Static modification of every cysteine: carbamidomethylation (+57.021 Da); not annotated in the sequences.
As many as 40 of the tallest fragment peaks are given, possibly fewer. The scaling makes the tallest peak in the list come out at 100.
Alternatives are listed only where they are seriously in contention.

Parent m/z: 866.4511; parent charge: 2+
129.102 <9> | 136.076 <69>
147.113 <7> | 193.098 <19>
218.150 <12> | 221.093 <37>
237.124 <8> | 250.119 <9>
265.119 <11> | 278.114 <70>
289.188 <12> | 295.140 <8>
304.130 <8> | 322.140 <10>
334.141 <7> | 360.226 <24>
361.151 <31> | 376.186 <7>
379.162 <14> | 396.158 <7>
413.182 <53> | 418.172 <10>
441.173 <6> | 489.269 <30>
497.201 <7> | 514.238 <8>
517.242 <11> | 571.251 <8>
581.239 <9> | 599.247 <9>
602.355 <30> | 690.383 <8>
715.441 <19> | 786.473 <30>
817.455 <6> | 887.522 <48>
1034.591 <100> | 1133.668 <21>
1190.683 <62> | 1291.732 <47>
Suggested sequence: YGGYTGVFTALLEAAAK (99%)
PTMs: none
Molecular formula: C81H122N18O24
Monoisotopic mass: 1730.8879 Da
Error: -0.2 ppm
Source protein: Glutamine amidotransferase domain-containing protein (FUG_LOCUS89264, A0A2H3HSQ6)
Order taken from the database: Y1-G2
Peak identities: y1 at 147.113; y2 at 218.150; y3 at 289.188; y4 at 360.226; y5 at 489.269; y6 at 602.355; y7 at 715.441; y8 at 786.473; y9 at 887.522; y10 at 1034.591; y11 at 1133.668; y12 at 1190.683; y13 at 1291.732; b2 at 221.093; b3 at 278.114; b4 at 441.173; b6 at 599.247; y1-18 at 129.102; b6-18 at 581.239; a2 at 193.098; a3 at 250.119; a4 at 413.182; a6 at 571.251; int. YT-28 at 237.124; int. YT at 265.119; int. GYT-18 at 304.130; int. GYT at 322.140; int. GGYT at 379.162; immonium Y at 136.076

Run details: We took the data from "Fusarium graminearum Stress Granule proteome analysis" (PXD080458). Sample origin: Fusarium graminearum. The sample: extract: stress granule-enriched fraction. The digesting enzyme was trypsin. Data were collected on Q Exactive.